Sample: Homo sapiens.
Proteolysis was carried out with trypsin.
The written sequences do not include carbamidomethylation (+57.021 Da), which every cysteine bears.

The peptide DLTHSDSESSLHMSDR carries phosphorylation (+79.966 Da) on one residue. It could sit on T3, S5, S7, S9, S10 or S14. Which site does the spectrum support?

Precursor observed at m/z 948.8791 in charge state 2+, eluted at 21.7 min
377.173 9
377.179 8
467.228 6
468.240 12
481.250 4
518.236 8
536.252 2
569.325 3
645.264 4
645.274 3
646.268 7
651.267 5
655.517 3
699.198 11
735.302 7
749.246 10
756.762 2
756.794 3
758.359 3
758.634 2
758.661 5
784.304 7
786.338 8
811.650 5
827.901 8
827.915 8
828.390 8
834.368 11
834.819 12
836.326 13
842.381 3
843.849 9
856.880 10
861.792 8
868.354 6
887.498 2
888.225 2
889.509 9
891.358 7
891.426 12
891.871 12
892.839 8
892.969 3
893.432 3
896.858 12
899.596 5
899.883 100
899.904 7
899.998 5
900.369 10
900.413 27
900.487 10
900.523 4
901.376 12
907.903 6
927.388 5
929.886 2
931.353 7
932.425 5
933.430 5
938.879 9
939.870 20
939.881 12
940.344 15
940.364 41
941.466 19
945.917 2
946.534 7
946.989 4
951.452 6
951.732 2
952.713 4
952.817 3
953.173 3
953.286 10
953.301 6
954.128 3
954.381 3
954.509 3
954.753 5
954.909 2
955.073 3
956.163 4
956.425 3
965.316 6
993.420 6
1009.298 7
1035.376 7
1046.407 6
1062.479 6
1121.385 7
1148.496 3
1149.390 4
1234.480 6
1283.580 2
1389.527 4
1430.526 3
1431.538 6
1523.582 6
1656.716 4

With the modification on S5 there is a fit to b4 at 467.228, y13++ at 784.304 and y12 at 1430.526; with it on T3 there is not. Fits S5, not S7: b6 at 749.246 and y10 at 1148.496. Modification at S5 explains b6 at 749.246, y8 at 932.425 and b8 at 965.316; modification at S9 does not. The modification resides on S5; written in full, DLTHS[+79.9663]DSESSLHMSDR.

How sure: confident, 99%
Labelled peaks: 377.179 = y3; 467.228 = b4; 536.252 = b5-H3PO4; 645.274 = y5; 651.267 = b6-H3PO4; 735.302 = y13-H3PO4++; 749.246 = b6; 758.359 = y6; 784.304 = y13++; 834.819 = y14++; 842.381 = y15-H3PO4++; 891.358 = y15++; 899.883 = parent-H3PO4++; 932.425 = y8; 933.430 = y8 13C; 939.870 = parent-H2O++; 940.364 = parent-NH3++; 954.381 = b9-H3PO4; 965.316 = b8; 1121.385 = b10-H2O; 1148.496 = y10; 1389.527 = b12; 1430.526 = y12